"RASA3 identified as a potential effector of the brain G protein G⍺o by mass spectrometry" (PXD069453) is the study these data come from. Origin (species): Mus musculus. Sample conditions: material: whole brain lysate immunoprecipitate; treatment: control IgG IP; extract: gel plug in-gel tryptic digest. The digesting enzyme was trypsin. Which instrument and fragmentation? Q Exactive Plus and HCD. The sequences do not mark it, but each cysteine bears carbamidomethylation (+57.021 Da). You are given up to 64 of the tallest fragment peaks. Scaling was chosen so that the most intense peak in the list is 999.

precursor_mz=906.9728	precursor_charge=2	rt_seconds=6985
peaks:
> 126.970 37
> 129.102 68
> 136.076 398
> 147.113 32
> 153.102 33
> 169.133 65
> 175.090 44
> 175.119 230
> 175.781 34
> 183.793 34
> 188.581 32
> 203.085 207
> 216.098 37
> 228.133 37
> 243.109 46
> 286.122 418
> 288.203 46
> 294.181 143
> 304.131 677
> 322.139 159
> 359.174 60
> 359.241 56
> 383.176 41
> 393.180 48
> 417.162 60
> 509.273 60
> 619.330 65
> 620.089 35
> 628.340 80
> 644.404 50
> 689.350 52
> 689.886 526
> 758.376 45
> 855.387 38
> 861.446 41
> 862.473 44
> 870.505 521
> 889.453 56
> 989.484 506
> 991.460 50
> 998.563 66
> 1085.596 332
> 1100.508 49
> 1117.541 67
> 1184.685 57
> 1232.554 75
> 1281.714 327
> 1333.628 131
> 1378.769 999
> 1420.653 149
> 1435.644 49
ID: AMTMPPVSQPEGSIVLR (very strong)
Mods: none; Molecular formula: C78H133N21O24S2; Calculated mass: 1811.9274 Da; Precursor error: +2.0 ppm; Intensity explained: 63%; Backbone bonds with an ion: 10 of 16; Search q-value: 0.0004; Protein match: Spectrin beta chain (Sptbn2, Q68FG2); Residues: 2352-2368; Protein's organism: Mus musculus; Precursor neutral mass: 1811.931 Da
Assignments:
175.119 → y1
288.203 → y2
644.404 → y6
870.505 → y8
998.563 → y9
1085.596 → y10
1281.714 → y12
1378.769 → y13
689.886 → y13^2
203.085 → b2
304.131 → b3
286.122 → b3-H2O
417.162 → b4-H2O
175.090 → a2
216.098 → SQ internal
294.181 → PPV internal
509.273 → PPVSQ internal